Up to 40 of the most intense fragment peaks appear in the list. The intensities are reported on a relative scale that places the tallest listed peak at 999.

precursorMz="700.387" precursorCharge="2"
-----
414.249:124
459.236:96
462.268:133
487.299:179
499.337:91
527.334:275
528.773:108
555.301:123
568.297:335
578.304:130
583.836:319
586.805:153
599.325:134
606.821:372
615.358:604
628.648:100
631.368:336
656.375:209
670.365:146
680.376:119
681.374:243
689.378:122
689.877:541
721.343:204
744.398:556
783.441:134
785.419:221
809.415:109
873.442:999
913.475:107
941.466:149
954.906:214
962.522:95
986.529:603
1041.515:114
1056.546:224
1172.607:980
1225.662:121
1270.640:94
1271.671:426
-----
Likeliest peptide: KVWIEEGAQIAR - 99%
Modifications: none
Formula: C63H102N18O18
Monoisotopic mass: 1398.7619 Da
Intensity explained: 55%
Measured neutral mass: 1398.759 Da
Stretches of unproven order: G7-A8, Q9-A11
Peaks accounted for: {"b3": 414.249, "y4": 487.299, "a4": 499.337, "b4": 527.334, "y10++": 586.805, "y6": 615.358, "b5": 656.375, "y7": 744.398, "b6": 785.419, "y8": 873.442, "b8": 913.475, "y9": 986.529, "y10": 1172.607, "b11": 1225.662, "y11": 1271.671}

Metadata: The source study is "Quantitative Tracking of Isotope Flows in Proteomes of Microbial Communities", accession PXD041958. Recorded for this sample: organism: acid mine drainage microbial community; material: biofilm; time: time point 0; setting: laboratory bioreactor, 40 °C, aerobic. Proteolytic enzyme: trypsin. The fragmentation method was CID, and the measurements were made on LTQ Orbitrap Velos.